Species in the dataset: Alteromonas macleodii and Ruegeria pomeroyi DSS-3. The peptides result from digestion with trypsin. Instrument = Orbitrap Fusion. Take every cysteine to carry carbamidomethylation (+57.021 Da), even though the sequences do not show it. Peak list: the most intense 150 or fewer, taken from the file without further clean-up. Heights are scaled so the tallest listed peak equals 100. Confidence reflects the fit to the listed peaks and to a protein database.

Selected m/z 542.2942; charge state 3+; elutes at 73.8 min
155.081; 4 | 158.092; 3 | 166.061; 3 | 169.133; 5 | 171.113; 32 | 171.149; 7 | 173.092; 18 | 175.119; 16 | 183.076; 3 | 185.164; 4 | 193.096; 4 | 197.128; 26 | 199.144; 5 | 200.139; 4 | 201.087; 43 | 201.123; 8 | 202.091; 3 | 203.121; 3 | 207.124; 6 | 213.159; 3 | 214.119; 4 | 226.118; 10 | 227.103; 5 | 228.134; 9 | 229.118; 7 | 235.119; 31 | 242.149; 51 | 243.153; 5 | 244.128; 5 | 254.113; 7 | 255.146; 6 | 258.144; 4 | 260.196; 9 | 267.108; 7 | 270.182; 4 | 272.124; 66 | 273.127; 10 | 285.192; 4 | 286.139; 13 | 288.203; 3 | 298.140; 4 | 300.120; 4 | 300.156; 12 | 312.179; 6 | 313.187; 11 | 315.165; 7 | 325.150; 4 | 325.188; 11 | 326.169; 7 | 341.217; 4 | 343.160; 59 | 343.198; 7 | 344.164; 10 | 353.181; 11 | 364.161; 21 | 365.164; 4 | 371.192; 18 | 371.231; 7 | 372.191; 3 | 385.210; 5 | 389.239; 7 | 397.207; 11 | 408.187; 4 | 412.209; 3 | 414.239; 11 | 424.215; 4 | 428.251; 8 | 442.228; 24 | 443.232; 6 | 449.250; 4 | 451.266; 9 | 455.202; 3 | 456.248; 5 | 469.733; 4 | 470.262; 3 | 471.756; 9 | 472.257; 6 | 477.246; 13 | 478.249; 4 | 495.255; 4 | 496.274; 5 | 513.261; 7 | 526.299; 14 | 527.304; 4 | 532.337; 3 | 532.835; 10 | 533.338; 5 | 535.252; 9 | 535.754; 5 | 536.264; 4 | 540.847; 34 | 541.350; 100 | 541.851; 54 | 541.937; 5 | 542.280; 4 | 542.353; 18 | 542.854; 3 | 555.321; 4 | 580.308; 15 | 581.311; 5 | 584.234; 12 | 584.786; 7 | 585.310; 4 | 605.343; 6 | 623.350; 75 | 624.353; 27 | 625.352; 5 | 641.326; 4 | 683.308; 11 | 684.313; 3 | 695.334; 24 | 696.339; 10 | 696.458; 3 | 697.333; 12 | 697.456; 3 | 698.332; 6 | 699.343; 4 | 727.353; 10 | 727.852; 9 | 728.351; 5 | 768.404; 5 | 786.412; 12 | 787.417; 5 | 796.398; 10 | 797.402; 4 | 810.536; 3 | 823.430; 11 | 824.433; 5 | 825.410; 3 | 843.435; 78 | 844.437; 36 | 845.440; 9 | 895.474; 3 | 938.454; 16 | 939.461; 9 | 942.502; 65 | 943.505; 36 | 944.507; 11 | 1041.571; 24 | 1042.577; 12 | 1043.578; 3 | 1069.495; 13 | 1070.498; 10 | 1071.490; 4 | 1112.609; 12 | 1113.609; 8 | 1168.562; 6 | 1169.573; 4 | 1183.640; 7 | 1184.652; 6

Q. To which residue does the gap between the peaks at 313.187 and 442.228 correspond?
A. Gap of 129.041 observed, consistent with residue mass 129.043 for glutamate (E).

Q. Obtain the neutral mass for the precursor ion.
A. The expression (m/z − 1.00728) × 3 evaluates to 1623.861 Da.

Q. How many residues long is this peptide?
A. 16 residues in total.

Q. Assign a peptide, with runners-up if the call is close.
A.
#1 AAVAEAAVVGYPHEIK | 0.99

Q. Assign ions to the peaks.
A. b3 = 242.15, b3 isotope = 243.15, internal-AEA-H2O = 254.11, y2 = 260.20, internal-AVV = 270.18, internal-AEA = 272.12, internal-AEA isotope = 273.13, a4 = 285.19, internal-VAE = 300.16, y5^2+ = 312.18, b4 = 313.19, internal-AAVV = 341.22, internal-AEAA = 343.16, internal-AEAA isotope = 344.16, internal-PHE = 364.16, internal-PHE isotope = 365.16, internal-AVAE = 371.19, y3-H2O = 371.23, y3 = 389.24, b5-H2O = 424.22, b5 = 442.23, b5 isotope = 443.23, internal-GYPH = 455.20, y8^2+ = 471.76, y8^2+ isotope = 472.26, internal-PHEI = 477.25, internal-PHEI isotope = 478.25, b6-H2O = 495.26, b6 = 513.26, y4 = 526.30, y4 isotope = 527.30, y5-H2O = 605.34, y5 = 623.35, y5 isotope = 624.35, y5 2nd isotope = 625.35, y6-H2O = 768.40, y6 = 786.41, y6 isotope = 787.42, y7 = 843.44, y7 isotope = 844.44, y7 2nd isotope = 845.44, y8 = 942.50, y8 isotope = 943.51, y8 2nd isotope = 944.51, y9 = 1041.57, y9 isotope = 1042.58, y9 2nd isotope = 1043.58, y10 = 1112.61, y10 isotope = 1113.61, y11 = 1183.64, y11 isotope = 1184.65

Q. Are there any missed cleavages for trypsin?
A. Zero.